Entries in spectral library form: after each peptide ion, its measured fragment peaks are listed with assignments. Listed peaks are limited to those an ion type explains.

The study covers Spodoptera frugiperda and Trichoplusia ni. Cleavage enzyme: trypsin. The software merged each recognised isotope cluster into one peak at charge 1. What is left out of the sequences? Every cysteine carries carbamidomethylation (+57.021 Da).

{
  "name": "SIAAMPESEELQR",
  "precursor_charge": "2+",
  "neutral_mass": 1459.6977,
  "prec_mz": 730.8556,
  "peak_mz": [173.129, 175.119, 201.124, 272.161, 315.202, 325.186, 343.198, 545.307, 761.381, 890.419, 969.467, 970.462, 987.475, 1118.519, 1189.549, 1260.600],
  "i": [10, 3, 9, 18, 1, 1, 13, 2, 6, 4, 1, 1, 100, 14, 5, 13],
  "assignment": ["a2", "y1", "b2", "b3", "a4", "b4-H2O", "b4", "y4", "y6", "y7", "y8-H2O", "y8-NH3", "y8", "y9", "y10", "y11"]
}
Est. probability: 99%

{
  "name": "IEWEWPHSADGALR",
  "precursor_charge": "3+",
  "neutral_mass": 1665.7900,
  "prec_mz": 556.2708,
  "peak_mz": [159.091, 175.119, 215.139, 243.135, 298.117, 316.130, 413.714, 416.261, 445.174, 689.357, 712.842, 826.422, 923.470, 1109.539],
  "i": [23, 4, 21, 12, 3, 16, 17, 6, 4, 13, 10, 6, 100, 12],
  "assignment": ["imm. W", "y1", "a2", "b2", "EW-H2O internal", "EW internal", "y8^2+", "y4", "EWE internal", "y7", "y12^2+", "y8", "y9", "y10"]
}
Est. probability: 99%

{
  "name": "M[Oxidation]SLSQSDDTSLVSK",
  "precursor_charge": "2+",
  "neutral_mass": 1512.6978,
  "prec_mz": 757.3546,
  "peak_mz": [147.113, 207.080, 234.145, 235.075, 333.214, 348.158, 951.463, 1079.528, 1166.551],
  "i": [17, 18, 70, 89, 38, 75, 100, 28, 91],
  "assignment": ["y1", "a2", "y2", "b2", "y3", "b3", "y9", "y10", "y11"]
}
Est. probability: 99%

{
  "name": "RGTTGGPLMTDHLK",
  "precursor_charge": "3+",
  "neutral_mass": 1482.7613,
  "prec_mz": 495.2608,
  "peak_mz": [129.103, 130.086, 147.113, 228.122, 251.151, 260.197, 307.169, 354.141, 397.257, 467.223, 473.247, 477.758, 485.179, 502.274, 512.284, 530.269, 595.321, 613.331, 627.321, 712.414, 726.362, 740.407, 744.371, 839.445, 857.455, 871.440, 1087.523],
  "i": [2, 2, 2, 3, 2, 2, 2, 6, 6, 3, 4, 3, 3, 7, 3, 100, 2, 22, 8, 8, 6, 21, 40, 2, 10, 1, 2],
  "assignment": ["y1-H2O", "y1-NH3", "y1", "b5-H2O^2+", "HL internal", "y2", "y5^2+", "TDH internal", "y3", "TDHL internal", "b5", "y8^2+", "MTDH internal", "a6", "y4", "b6", "y5-H2O", "y5", "b7", "a8", "y6-H2O", "b8", "y6", "y7-H2O", "y7", "b9", "b11"]
}
Est. probability: 99%